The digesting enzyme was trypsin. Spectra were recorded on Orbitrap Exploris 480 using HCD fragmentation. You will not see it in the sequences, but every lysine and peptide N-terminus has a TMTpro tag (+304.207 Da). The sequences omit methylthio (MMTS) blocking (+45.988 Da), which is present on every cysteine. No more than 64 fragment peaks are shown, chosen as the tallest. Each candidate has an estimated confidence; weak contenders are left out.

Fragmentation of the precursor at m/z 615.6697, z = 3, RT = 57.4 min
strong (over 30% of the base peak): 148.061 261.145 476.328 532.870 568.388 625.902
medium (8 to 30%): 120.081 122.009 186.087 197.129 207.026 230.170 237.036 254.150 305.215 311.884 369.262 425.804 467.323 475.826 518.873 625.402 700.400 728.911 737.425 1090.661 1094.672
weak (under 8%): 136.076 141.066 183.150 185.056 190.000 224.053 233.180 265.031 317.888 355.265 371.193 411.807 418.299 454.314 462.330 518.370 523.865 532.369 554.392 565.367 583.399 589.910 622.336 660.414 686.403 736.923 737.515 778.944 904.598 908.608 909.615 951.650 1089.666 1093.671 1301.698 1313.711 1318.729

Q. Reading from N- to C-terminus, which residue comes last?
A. Glutamate, written E.

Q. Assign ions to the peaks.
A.
| m/z | ion |
|---|---|
| 148.061 | y1+ +E |
| 261.145 | y2+ +L |
| 737.515 | b1+ +K |
| 369.262 | b1++ |
| 425.804 | b2++ +I |
| 951.650 | b3+ +T |
| 476.328 | b3++ |
| 532.870 | b4++ +I |
| 568.388 | b5++ +A |
| 625.902 | b6++ +D |
| 700.400 | b7++ +C |
| 728.911 | b8++ +G |
| 371.193 | y3-H2O+ |
| 467.323 | b3-H2O++ |
| 523.865 | b4-H2O++ |
| 186.087 | internal GQ |
| 207.026 | internal CG |
| 237.036 | internal DC-CO |
| 265.031 | internal DC |
| 305.215 | tag ion |

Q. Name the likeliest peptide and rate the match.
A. KITIADCGQLE, confident

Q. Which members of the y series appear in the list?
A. y1 and y2.

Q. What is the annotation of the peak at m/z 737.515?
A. mz=737.515; ion=b1+; description=the first residue (K), charge 1+